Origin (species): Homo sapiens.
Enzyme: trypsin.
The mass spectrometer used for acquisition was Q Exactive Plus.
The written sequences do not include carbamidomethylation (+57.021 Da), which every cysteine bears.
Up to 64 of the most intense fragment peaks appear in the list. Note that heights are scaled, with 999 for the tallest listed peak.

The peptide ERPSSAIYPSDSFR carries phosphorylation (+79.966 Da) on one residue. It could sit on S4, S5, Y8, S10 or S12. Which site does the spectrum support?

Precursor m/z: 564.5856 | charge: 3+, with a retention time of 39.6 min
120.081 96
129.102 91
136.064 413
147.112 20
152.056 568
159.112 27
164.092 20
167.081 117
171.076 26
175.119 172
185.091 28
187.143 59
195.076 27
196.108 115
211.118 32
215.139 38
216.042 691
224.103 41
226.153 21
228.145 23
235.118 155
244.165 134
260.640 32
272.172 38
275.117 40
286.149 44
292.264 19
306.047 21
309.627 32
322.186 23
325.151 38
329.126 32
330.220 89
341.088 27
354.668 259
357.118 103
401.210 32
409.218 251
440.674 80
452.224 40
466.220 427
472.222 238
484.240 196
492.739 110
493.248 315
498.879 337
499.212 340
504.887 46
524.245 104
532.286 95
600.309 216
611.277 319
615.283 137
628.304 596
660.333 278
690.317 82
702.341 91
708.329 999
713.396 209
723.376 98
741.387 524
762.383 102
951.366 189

So it is Y8: ERPSSAIY(+79.97)PSDSFR. y6²⁺ at 354.668 and y6 at 708.329 can be matched with the modification on Y8, but not with it on S10. The assignment to Y8 agrees with b6 at 628.304, b7 at 741.387 and y7 at 951.366, while the assignment to S5 does not. b6 at 628.304, b7 at 741.387 and y7 at 951.366 can be explained by Y8 but not by S4.

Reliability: 0.99
Assignments:
- y1, 175.119
- y2, 322.186
- y3, 409.218
- y4, 524.245
- y5, 611.277
- y6, 708.329
- y6²⁺, 354.668
- y7, 951.366
- b2, 286.149
- b6, 628.304
- b7, 741.387
- y3-H2O²⁺, 196.108
- y6-H2O, 690.317
- b4-H2O, 452.224
- b7-H2O, 723.376
- a6, 600.309
- a7, 713.396
- imm(F), 120.081
- imm(Y(ph)), 216.042